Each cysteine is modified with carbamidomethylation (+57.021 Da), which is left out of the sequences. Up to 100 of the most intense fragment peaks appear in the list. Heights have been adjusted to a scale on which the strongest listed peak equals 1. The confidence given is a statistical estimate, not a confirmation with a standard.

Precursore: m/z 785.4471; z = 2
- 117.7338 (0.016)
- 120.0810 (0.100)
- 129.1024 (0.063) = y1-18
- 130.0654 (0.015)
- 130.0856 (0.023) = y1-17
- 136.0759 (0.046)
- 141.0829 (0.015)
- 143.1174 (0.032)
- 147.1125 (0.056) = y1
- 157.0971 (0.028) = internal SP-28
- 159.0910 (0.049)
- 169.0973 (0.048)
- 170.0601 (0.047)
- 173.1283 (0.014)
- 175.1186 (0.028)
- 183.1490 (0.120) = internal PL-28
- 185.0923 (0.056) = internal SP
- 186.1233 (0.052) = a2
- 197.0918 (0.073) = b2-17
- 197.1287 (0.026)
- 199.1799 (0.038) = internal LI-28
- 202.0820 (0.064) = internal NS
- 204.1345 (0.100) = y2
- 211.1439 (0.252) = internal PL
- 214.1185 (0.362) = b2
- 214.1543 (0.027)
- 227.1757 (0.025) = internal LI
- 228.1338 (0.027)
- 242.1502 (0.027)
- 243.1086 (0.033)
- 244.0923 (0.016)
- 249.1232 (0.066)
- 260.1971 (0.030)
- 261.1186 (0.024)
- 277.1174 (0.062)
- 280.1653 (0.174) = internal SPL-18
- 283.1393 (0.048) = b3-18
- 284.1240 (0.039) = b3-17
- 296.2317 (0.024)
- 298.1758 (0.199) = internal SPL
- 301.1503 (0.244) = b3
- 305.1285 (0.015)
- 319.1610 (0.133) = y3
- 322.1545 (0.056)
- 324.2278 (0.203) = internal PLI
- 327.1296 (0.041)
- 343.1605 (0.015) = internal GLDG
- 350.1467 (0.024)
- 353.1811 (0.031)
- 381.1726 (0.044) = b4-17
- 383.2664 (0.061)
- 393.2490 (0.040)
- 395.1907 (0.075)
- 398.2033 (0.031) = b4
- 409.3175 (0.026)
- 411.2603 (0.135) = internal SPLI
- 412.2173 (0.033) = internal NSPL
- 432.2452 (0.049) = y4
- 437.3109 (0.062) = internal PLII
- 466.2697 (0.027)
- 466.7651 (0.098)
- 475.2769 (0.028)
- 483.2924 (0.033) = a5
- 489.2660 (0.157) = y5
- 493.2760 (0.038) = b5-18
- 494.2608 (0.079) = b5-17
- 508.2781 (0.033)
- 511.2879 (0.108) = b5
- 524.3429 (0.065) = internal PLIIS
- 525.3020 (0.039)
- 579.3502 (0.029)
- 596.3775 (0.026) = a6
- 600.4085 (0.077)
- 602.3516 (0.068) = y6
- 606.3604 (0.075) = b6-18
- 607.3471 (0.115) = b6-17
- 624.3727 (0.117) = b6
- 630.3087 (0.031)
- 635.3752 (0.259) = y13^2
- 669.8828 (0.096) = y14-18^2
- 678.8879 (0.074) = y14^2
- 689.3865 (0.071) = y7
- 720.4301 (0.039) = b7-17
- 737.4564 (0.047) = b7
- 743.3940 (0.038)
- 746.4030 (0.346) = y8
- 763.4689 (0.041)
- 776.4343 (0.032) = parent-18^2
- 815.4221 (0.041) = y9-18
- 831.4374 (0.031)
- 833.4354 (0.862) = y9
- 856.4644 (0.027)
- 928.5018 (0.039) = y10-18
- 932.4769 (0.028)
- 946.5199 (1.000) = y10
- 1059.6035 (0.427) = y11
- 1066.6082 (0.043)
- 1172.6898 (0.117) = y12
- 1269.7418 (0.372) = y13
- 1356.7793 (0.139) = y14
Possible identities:
1. VNSPLIISGSLGLDGK (high, 99%)
Theoretical neutral mass: 1568.8774 Da
Precursor mass error: +1.4 ppm
Share of listed intensity explained: 82%
Backbone bonds with an ion: 14 of 15

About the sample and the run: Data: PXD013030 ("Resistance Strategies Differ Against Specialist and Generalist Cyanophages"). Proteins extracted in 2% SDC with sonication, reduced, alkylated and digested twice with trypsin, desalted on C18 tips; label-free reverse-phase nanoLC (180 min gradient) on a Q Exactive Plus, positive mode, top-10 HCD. Sample conditions: organism: Synechococcus; treatment: cyanophage infection. Digestion was done with trypsin. The data were collected using HCD fragmentation.